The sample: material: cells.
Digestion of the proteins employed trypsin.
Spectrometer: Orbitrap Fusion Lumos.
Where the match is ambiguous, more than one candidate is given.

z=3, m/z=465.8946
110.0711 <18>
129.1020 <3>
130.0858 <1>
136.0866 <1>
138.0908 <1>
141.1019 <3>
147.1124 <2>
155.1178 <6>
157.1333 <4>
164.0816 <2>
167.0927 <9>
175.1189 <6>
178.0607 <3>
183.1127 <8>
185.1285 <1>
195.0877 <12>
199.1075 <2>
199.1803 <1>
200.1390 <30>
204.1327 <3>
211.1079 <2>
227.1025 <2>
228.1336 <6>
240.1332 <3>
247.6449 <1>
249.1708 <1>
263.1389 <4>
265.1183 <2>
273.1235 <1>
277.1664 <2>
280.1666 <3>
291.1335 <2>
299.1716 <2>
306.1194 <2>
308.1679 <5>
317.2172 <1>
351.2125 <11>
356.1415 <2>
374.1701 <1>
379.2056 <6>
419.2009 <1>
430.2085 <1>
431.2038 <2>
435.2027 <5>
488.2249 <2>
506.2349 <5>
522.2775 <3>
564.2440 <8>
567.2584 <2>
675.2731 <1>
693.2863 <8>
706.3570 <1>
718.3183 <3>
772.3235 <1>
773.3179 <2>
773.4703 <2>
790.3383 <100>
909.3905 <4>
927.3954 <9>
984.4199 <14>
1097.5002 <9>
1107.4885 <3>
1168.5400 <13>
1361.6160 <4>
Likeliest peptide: NLALGHPEEMER 0.99
Molecular formula: C58H94N18O20S
Calculated monoisotopic mass: 1394.6612 Da
Mass error: +0.5 ppm
Matched intensity: 72%
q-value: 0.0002
Observed mass: 1394.662 Da
Explained peaks:
ion	m/z
imm. H	110.0711
internal-LA-CO	157.1333
internal-GH-CO	167.0927
y1	175.1189
internal-LA	185.1285
internal-GH	195.0877
internal-PE-CO	199.1075
a2	200.1390
b2-NH3	211.1079
internal-PE	227.1025
b2	228.1336
b3	299.1716
internal-ALGH	379.2056
y3	435.2027
y4	564.2440
y5-H2O	675.2731
y5	693.2863
y6-H2O	772.3235
y6-NH3	773.3179
y6	790.3383
y7-H2O	909.3905
y7	927.3954
y8	984.4199
y9	1097.5002
y10	1168.5400